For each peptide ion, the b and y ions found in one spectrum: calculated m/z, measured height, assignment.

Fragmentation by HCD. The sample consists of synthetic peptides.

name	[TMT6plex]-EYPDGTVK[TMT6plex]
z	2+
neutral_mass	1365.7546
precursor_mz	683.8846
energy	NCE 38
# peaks
[359.213, 100] = b_1+|[376.276, 45] = y_1+|[423.250, 5] = y_6++|[475.344, 14] = y_2+|[504.782, 3] = y_7++|[522.276, 56] = b_2+|[576.392, 6] = y_3+|[619.329, 2] = b_3+|[633.413, 67] = y_4+|[734.356, 39] = b_4+|
[748.440, 10] = y_5+|[791.377, 5] = b_5+|[845.493, 50] = y_6+|[892.425, 7] = b_6+|[991.493, 6] = b_7+|[1008.556, 14] = y_7+
//

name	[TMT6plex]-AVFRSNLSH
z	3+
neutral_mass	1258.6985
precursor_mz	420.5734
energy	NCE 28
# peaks
[156.077, 64] = y_1+|[243.109, 9] = y_2+|[301.207, 2] = b_1+|[352.226, 3] = b_4++|[356.193, 1] = y_3+|[395.742, 1] = b_5++|[400.276, 7] = b_2+|[452.764, 19] = b_6++|[509.306, 20] = b_7++|[547.344, 4] = b_3+|
[552.822, 100] = b_8++|[557.268, 3] = y_5+|[904.520, 2] = b_6+
//

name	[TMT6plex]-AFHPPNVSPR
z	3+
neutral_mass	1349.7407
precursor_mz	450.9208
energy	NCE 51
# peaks
[175.119, 32] = y_1+|[272.172, 12] = y_2+|[301.207, 100] = b_1+|[359.204, 8] = y_3+|[448.276, 37] = b_2+|[458.272, 7] = y_4+|[572.315, 14] = y_5+|[585.335, 5] = b_3+|[669.368, 13] = y_6+|[766.421, 2] = y_7+
//

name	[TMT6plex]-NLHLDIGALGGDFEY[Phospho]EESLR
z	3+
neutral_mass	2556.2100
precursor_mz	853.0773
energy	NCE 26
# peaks
[175.119, 4] = y_1+|[297.682, 7] = b_3++|[375.235, 5] = y_3+|[411.737, 43] = b_5++|[457.297, 4] = b_2+|[468.279, 20] = b_6++|[496.790, 57] = b_7++|[532.309, 100] = b_8++|[576.734, 6] = y_8++|[588.851, 32] = b_9++|
[594.356, 4] = b_3+|[617.361, 22] = b_10++|[645.872, 7] = b_11++|[703.385, 26] = b_12++|[747.811, 12] = y_12++|[776.920, 6] = b_13++|[822.467, 7] = b_5+|[841.441, 5] = b_14++|[876.350, 7] = y_6+|[935.551, 5] = b_6+|
[1005.392, 6] = y_7+|[1063.610, 8] = b_8+|[1152.461, 11] = y_8+|[1267.488, 7] = y_9+|[1324.509, 15] = y_10+|[1381.531, 39] = y_11+|[1494.615, 6] = y_12+|[1622.673, 4] = y_14+
//

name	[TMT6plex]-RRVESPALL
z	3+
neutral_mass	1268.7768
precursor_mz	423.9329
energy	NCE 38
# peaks
[132.102, 56] = y_1+|[245.186, 10] = y_2+|[271.690, 6] = b_2++|[321.224, 4] = b_3++|[385.745, 30] = b_4++|[429.261, 16] = b_5++|[477.788, 55] = b_6++|[500.308, 23] = y_5+|[513.306, 100] = b_7++|[569.848, 5] = b_8++|
[954.568, 2] = b_6+|[1025.605, 2] = b_7+
//

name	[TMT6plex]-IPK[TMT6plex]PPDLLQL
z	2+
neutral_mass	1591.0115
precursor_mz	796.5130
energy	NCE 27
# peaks
[260.160, 5] = y_2+|[343.254, 100] = b_1+|[553.852, 61] = b_6++|[610.394, 11] = b_7++|[625.390, 9] = y_9++|[666.936, 37] = b_8++|[730.966, 55] = b_9++|[795.461, 20] = y_7+|[797.565, 13] = b_3+|[1249.772, 41] = y_9+|
[1332.865, 3] = b_8+
//

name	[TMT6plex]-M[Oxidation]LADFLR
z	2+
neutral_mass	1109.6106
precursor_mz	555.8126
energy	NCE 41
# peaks
[175.119, 91] = y_1+|[288.203, 7] = y_2+|[377.206, 6] = b_1+|[435.271, 100] = y_3+|[490.290, 5] = b_2+|[550.298, 6] = y_4+|[561.327, 3] = b_3+|[621.336, 18] = y_5+|[676.354, 21] = b_4+|[734.420, 18] = y_6+|
[823.422, 6] = b_5+
//

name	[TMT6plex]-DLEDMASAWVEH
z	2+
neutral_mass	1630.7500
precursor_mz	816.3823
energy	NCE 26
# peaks
[156.077, 100] = y_1+|[285.119, 63] = y_2+|[345.197, 5] = b_1+|[384.188, 31] = y_3+|[458.281, 4] = b_2+|[570.267, 14] = y_4+|[587.324, 6] = b_3+|[641.304, 6] = y_5+|[702.351, 21] = b_4+|[728.336, 5] = y_6+|
[799.373, 2] = y_7+|[833.391, 10] = b_5+|[904.428, 16] = b_6+|[930.414, 8] = y_8+|[991.460, 11] = b_7+|[1062.497, 51] = b_8+|[1248.577, 32] = b_9+|[1287.567, 1] = y_11+|[1347.645, 31] = b_10+|[1476.688, 35] = b_11+
//

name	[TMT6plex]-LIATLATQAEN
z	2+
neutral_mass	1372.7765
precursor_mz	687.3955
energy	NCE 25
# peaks
[133.061, 31] = y_1+|[262.103, 32] = y_2+|[333.140, 38] = y_3+|[343.254, 7] = b_1+|[456.338, 11] = b_2+|[461.199, 15] = y_4+|[527.375, 14] = b_3+|[562.247, 15] = y_5+|[628.423, 24] = b_4+|[633.284, 5] = y_6+|
[741.507, 54] = b_5+|[812.544, 100] = b_6+|[913.592, 43] = b_7+|[1041.651, 28] = b_8+|[1112.688, 34] = b_9+|[1241.730, 4] = b_10+
//

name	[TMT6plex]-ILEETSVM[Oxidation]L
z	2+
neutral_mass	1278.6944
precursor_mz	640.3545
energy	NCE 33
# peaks
[132.102, 3] = y_1+|[279.137, 100] = y_2+|[343.254, 11] = b_1+|[378.206, 11] = y_3+|[456.338, 9] = b_2+|[585.381, 22] = b_3+|[714.424, 29] = b_4+|[815.471, 36] = b_5+|[902.503, 92] = b_6+|[1001.572, 39] = b_7+|
[1148.607, 4] = b_8+
//

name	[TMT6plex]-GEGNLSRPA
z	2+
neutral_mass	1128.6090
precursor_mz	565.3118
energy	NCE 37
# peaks
[187.108, 55] = y_2+|[287.192, 6] = b_1+|[343.209, 2] = y_3+|[416.234, 14] = b_2+|[430.241, 4] = y_4+|[472.262, 100] = b_7++|[473.256, 7] = b_3+|[520.788, 8] = b_8++|[543.325, 4] = y_5+|[587.299, 40] = b_4+|
[657.368, 2] = y_6+|[700.383, 23] = b_5+|[714.389, 16] = y_7+|[787.415, 17] = b_6+|[843.432, 4] = y_8+
//